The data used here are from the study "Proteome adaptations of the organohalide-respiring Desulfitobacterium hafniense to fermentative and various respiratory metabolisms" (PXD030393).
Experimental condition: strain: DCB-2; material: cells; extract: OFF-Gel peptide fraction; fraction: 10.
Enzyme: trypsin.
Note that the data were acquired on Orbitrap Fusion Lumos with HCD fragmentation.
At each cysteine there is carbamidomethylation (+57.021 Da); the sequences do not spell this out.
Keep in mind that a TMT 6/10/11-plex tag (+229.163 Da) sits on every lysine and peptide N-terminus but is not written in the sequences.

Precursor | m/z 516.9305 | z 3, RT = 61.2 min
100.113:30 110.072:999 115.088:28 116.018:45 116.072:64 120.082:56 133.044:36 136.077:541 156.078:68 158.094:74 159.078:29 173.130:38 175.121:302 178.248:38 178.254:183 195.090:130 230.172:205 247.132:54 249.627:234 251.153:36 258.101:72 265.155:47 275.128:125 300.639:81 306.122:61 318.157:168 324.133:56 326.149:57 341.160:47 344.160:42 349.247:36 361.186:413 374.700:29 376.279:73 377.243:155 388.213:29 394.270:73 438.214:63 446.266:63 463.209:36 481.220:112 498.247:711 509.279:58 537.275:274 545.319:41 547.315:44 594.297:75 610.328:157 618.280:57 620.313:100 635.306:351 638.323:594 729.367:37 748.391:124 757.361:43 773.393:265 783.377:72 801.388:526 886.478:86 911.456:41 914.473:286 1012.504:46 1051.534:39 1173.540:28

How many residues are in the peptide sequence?
It has 10 residues.

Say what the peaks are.
imm(H) 110.07 | imm(F) 120.08 | imm(C(cam)) 133.04 | imm(Y) 136.08 | y1-17 158.09 | y1 175.12 | HG internal 195.09 | whole tag 230.17 | HH-28 internal 247.13 | y4^2 249.63 | LH internal 251.15 | HH internal 275.13 | HGE-18 internal 306.12 | y5^2 318.16 | HGE internal 324.13 | y3-17 344.16 | a1 349.25 | y3 361.19 | y6^2 374.70 | b1 377.24 | LHH internal 388.21 | y4-17 481.22 | y4 498.25 | a2 509.28 | b2 537.28 | a3 610.33 | y5-17 618.28 | b3-18 620.31 | y5 635.31 | b3 638.32 | y6 748.39 | a4 773.39 | b4-18 783.38 | b4 801.39 | a5 886.48 | y7 911.46 | b5 914.47 | y8 1012.50 | b6 1051.53

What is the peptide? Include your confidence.
FCTYLHHGER
Match probability: 99%